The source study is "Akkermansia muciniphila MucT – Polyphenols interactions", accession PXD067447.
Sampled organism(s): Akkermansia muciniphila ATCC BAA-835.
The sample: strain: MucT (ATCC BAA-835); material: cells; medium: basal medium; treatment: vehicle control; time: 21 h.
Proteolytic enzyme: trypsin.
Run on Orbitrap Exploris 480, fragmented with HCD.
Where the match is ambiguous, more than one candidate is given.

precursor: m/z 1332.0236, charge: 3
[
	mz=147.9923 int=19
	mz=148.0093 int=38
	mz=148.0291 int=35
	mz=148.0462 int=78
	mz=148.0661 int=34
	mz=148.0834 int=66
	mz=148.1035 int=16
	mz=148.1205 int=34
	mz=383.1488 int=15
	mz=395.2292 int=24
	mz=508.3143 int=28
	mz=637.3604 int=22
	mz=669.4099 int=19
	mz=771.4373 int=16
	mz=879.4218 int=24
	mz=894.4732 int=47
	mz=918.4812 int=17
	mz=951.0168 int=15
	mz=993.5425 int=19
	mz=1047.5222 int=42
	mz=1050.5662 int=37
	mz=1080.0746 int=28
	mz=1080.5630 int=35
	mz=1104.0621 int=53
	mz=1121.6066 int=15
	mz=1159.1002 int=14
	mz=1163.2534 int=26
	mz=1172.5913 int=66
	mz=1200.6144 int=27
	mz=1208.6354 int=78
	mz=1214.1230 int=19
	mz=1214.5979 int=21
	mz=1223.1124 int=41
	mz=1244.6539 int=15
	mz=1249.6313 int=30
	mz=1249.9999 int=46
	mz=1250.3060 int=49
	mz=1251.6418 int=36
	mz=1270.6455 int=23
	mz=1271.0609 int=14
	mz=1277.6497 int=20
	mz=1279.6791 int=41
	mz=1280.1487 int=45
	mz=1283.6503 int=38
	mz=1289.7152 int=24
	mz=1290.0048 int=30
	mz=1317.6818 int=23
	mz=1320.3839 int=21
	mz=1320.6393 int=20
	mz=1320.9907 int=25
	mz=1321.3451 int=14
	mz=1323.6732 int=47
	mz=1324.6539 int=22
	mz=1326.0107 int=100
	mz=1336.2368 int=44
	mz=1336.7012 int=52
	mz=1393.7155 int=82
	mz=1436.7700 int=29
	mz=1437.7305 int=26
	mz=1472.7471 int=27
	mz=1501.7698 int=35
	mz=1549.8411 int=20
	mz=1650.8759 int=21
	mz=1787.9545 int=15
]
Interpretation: MNHPRKDLLNISSLTDEEIHTLLDSAGPMKELFTK (0.99)
Precursor error: +3.8 ppm; Cleavages seen: 18 of 34; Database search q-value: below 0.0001; Taxon: Akkermansia muciniphila
Peaks accounted for: y3 (395.23) | y4 (508.31) | y5 (637.36) | y8 (993.54) | y9 (1050.57) | y10 (1121.61) | y11 (1208.64) | y12 (1323.67) | y13 (1436.77) | y14 (1549.84) | y15 (1650.88) | y16 (1787.95) | y16^2 (894.47) | y17^2 (951.02) | y19^2 (1080.07) | y22^2 (1244.65) | y27^2 (1501.77) | b3 (383.15) | b7 (879.42) | b16^2 (918.48) | b18^2 (1047.52) | b19^2 (1104.06) | b20^2 (1172.59) | b21^2 (1223.11) | b22^2 (1279.68) | b24^2 (1393.72) | b26^2 (1472.75) | b21-H2O^2 (1214.12) | b21-NH3^2 (1214.60) | b22-H2O^2 (1270.65) | precursor-H2O^3 (1326.01)